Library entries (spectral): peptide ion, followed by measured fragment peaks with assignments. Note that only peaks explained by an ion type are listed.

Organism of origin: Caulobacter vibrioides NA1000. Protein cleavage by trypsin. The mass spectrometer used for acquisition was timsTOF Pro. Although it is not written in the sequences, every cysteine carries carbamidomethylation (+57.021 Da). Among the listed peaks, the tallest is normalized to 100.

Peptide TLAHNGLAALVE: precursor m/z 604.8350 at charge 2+
247.122 6 y(2)
360.206 7 y(3)
389.710 6 b(8) 2+
416.227 6 b(9)-H2O 2+
423.227 6 b(4)
425.229 17 b(9) 2+
522.298 6 b(11)-H2O 2+
537.278 5 b(5)
594.293 6 b(6)
679.377 5 a(7)
707.375 31 b(7)
778.410 36 b(8)
849.458 100 b(9)
934.539 6 a(10)
935.536 7 a(10) iso1
962.536 29 b(10)
Probability correct: 0.99

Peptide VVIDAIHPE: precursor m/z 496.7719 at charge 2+
229.117 3 internal ID
245.111 7 y(2)
251.148 2 internal IH
300.151 4 internal IDA
322.185 2 internal AIH
364.163 2 y(3)-H2O
382.169 22 y(3)
413.235 3 internal IDAI
427.252 2 b(4)
437.213 23 internal DAIH
566.288 15 y(5)
663.310 2 y(6)-H2O
681.317 48 y(6)
794.402 100 y(7)
893.471 11 y(8)
Probability correct: 0.99